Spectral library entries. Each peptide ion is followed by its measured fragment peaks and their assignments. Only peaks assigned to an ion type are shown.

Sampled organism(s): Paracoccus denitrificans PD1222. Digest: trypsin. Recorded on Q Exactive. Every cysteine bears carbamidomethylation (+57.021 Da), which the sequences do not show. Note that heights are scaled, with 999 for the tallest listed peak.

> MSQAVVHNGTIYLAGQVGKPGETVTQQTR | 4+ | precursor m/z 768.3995
219.080	46	b2
249.160	105	internal IY-CO
257.125	150	internal QQ
277.155	104	internal IY
285.156	70	internal GQV
285.192	118	internal VGK
342.177	43	internal GQVG
356.193	55	internal AGQV
404.226	46	y3
418.175	52	b4
504.240	83	b10-H2O²⁺
513.246	70	b10²⁺
532.285	67	y4
558.787	179	y10²⁺
560.781	67	b11-H2O²⁺
569.788	73	b11²⁺
622.834	78	y11²⁺
633.332	211	y5
642.320	66	b12-H2O²⁺
651.341	234	y12²⁺
700.879	158	y13²⁺
732.402	62	y6
753.372	43	b7
756.398	72	y14-NH3²⁺
764.911	67	y14²⁺
793.419	529	y15²⁺
820.426	52	y16-NH3²⁺
828.937	536	y16²⁺
833.446	85	y7
885.479	186	y17²⁺
967.011	114	y18²⁺
1007.478	110	b10-H2O
1019.512	60	y9
1025.483	163	b10
1116.566	999	y10
1120.563	92	b11-H2O
1138.567	250	b11
Chance of being right: 0.99